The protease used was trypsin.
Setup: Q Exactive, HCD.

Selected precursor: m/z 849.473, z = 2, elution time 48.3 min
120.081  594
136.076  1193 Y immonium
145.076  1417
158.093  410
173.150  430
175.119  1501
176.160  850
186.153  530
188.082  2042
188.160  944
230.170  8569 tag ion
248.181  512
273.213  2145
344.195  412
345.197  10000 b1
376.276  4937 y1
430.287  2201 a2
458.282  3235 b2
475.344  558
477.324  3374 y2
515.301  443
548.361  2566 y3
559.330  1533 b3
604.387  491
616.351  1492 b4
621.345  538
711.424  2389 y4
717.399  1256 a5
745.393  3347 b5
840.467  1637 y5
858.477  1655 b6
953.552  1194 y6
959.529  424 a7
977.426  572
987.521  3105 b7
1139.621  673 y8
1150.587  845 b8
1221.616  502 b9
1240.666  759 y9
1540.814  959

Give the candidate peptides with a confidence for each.
(tmt)-DITGELEYATK(tmt) [high]